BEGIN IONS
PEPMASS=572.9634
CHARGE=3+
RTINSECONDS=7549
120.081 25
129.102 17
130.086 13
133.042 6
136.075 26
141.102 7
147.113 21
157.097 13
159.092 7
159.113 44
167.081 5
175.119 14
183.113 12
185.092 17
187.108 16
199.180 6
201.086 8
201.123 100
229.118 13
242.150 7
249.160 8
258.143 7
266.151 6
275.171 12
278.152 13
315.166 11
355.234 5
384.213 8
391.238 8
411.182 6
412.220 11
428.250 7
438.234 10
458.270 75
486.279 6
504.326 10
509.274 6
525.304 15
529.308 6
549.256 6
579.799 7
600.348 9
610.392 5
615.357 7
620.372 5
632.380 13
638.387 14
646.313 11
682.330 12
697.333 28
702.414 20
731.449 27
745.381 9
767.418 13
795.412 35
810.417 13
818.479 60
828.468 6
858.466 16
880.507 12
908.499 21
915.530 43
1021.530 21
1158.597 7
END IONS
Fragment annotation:
- 136.075: Y immonium
- 159.092: W immonium
- 159.113: a2+
- 175.119: y1+
- 187.108: b2+
- 579.799: y9++
- 646.313: y5+
- 745.381: y6+
- 858.466: y7+
- 1021.530: y8+
- 1158.597: y9+
Sequence: SVVSWHYLVNEIDR - high
Chemical formula: C78H117N21O23 | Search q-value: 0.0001 | Species: Mus musculus | Observed mass: 1715.868 Da | Residues the ladder does not order: S1-V2, V3-W5, N10-D13
Likely interfering peptide: FGRYSALIIGMAYGAK/3 at m/z 573.31, with y1+ 147.113, y3+ 275.171, y4+ 438.234, y5+ 509.274, b6+ 682.330, y7+ 697.333, b7+ 795.412, y8+ 810.417, b8+ 908.499

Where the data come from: Organism: Mus musculus. Recorded for this sample: genotype: wild type. Protease: trypsin. MS instrument: Q Exactive Plus | fragmentation: HCD.